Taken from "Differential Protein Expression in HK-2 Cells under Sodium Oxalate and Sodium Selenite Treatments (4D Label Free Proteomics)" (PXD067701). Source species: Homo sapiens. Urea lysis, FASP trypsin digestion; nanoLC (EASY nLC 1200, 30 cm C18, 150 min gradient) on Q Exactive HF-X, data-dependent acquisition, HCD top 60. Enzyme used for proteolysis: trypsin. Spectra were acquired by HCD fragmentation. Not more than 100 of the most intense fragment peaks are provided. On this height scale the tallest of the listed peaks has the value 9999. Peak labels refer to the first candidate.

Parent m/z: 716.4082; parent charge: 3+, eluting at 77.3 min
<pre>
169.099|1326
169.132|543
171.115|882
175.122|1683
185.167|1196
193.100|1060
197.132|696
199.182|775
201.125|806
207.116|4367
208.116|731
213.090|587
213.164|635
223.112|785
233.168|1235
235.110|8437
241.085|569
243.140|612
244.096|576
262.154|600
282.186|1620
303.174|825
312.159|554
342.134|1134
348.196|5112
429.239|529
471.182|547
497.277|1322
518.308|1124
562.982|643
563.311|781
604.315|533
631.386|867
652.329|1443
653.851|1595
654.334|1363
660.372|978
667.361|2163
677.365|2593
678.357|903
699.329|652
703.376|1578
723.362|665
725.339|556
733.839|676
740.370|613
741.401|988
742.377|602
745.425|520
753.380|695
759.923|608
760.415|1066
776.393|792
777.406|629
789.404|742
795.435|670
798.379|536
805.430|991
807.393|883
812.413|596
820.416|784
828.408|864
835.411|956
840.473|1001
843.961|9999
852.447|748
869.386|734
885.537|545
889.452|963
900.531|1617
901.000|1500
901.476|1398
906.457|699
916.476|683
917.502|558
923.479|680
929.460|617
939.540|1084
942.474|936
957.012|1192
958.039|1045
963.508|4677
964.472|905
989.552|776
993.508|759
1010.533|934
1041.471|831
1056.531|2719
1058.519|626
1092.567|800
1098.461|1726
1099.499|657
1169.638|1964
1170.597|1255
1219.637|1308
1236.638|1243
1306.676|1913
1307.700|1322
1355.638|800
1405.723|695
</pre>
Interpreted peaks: 175.122 y1 +R, 677.365 y5, 805.430 y6 +Q, 942.474 y7 +H, 1056.531 y8 +N, 1169.638 y9 +I, 1306.676 y10 +H, 653.851 y10^2, 1405.723 y11 +V, 703.376 y11^2, 759.923 y12^2 +I, 795.435 y13^2 +A, 843.961 y14^2 +P, 235.110 b2 +AY, 348.196 b3 +L, 207.116 a2
Peptide call: AYLLPAIVHINHQPYLER
Probability: 99%
PTMs: none
Formula: C101H155N27O25
Monoisotopic mass: 2146.1687 Da
Bond coverage: 13 of 17
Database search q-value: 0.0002
From protein: Probable ATP-dependent RNA helicase DDX17 (DDX17, Q92841)
Measured neutral mass: 2146.203 Da